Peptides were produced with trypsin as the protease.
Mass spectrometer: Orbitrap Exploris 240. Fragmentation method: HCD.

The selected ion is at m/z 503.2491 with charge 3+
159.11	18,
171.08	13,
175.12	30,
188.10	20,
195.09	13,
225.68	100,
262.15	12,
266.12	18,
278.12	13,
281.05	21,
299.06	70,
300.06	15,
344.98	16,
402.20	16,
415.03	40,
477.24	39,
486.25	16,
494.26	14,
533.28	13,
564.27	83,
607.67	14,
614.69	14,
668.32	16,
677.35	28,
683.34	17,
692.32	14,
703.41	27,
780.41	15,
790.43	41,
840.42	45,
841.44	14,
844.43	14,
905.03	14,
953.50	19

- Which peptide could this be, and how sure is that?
  AAM[+15.9949]AGHIYISGSASR
Match probability: 90%
Runners-up: AAMAGH[+15.9949]IYISGSASR (prob. 10%)

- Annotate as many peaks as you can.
  175.12 = y1 | 262.15 = y2 | 266.12 = int(AGH) | 278.12 = b6++ | 402.20 = y4-H2O | 477.24 = y5 | 564.27 = y6 | 668.32 = b7 | 677.35 = y7 | 683.34 = y13++ | 840.42 = y8 | 953.50 = y9

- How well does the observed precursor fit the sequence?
  The theoretical value, m/z 503.2489, yields a relative error of +0.4 ppm.